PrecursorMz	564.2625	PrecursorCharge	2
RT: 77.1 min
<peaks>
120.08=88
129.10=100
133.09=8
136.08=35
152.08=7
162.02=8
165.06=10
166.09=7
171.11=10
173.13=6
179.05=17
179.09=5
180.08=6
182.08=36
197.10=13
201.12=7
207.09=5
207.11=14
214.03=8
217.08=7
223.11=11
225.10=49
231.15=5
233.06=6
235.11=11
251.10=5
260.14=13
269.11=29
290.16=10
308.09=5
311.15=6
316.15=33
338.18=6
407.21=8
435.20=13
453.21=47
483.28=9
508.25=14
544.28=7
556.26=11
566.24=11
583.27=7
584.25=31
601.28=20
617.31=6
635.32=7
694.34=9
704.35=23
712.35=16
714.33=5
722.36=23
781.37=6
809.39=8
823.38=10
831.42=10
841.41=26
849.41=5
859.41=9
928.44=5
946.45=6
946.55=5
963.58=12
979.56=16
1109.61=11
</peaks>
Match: HSLDMKFSY, probability 0.99
PTMs: none
Intensity explained: 57%
Bonds covered: 7 of 8
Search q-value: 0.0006
From protein: Hypoxia-inducible factor 1-alpha (HIF1A, Q16665)
Protein positions: 246-254
Precursor neutral mass: 1126.510 Da
Order taken from the database: H1-S2
Annotated peaks:
<peaks>
120.08=88 [immonium F]
129.10=100 [unknown]
133.09=8 [unknown]
136.08=35 [immonium Y]
152.08=7 [unknown]
162.02=8 [unknown]
165.06=10 [unknown]
166.09=7 [unknown]
171.11=10 [unknown]
173.13=6 [internal SL-28]
179.05=17 [unknown]
179.09=5 [unknown]
180.08=6 [unknown]
182.08=36 [y1]
197.10=13 [a2]
201.12=7 [internal SL]
207.09=5 [b2-18]
207.11=14 [internal FS-28]
214.03=8 [unknown]
217.08=7 [unknown]
223.11=11 [unknown]
225.10=49 [b2]
231.15=5 [unknown]
233.06=6 [unknown]
235.11=11 [internal FS]
251.10=5 [y2-18]
260.14=13 [internal MK]
269.11=29 [y2]
290.16=10 [unknown]
308.09=5 [unknown]
311.15=6 [unknown]
316.15=33 [internal SLD]
338.18=6 [b3]
407.21=8 [internal MKF]
435.20=13 [b4-18]
453.21=47 [b4]
483.28=9 [unknown]
508.25=14 [unknown]
544.28=7 [y4]
556.26=11 [a5]
566.24=11 [b5-18]
583.27=7 [unknown]
584.25=31 [b5]
601.28=20 [unknown]
617.31=6 [unknown]
635.32=7 [unknown]
694.34=9 [b6-18]
704.35=23 [unknown]
712.35=16 [b6]
714.33=5 [unknown]
722.36=23 [unknown]
781.37=6 [unknown]
809.39=8 [unknown]
823.38=10 [unknown]
831.42=10 [a7]
841.41=26 [b7-18]
849.41=5 [unknown]
859.41=9 [b7]
928.44=5 [b8-18]
946.45=6 [b8]
946.55=5 [unknown]
963.58=12 [unknown]
979.56=16 [unknown]
1109.61=11 [unknown]
</peaks>

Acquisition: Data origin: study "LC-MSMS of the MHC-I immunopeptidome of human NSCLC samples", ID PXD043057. The origin of the sample is Homo sapiens. Sample conditions: material: lung tumor tissue; clinical group: non-small cell lung carcinoma; extract: MHC class I immunoprecipitation (W6/32), eluted peptides. Measurement was carried out with no protease digestion. Data acquired on orbitrap.